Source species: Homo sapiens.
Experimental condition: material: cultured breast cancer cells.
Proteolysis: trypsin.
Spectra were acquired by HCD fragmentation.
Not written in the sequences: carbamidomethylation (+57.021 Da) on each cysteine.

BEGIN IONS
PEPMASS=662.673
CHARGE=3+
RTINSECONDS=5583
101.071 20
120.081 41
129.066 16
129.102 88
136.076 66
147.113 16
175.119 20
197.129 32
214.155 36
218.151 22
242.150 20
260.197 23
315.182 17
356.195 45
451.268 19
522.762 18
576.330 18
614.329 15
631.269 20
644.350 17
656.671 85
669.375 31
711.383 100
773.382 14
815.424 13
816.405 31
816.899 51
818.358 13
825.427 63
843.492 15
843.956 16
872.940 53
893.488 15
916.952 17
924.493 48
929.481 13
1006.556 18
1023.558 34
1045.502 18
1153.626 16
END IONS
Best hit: QLDYEWKVVNPYYLR
Chance of being right: 0.99
Could also be: none found
PTMs: none | Molecular formula: C95H136N22O25 | Calculated monoisotopic mass: 1985.0047 Da | Bond coverage: 12 of 14 | Protein's organism: Homo sapiens
Labelled peaks:
101.071  a1
136.076  imm. Y
175.119  y1
214.155  a2
242.150  b2
315.182  int. WK
356.195  y5²⁺
451.268  y3
522.762  b8-H2O²⁺
576.330  y9²⁺
614.329  y4
631.269  b5-H2O
656.671  p-H2O³⁺
669.375  y10²⁺
711.383  y5
815.424  y12²⁺
825.427  y6
872.940  y13²⁺
924.493  y7
929.481  y14²⁺
1023.558  y8
1045.502  b8-NH3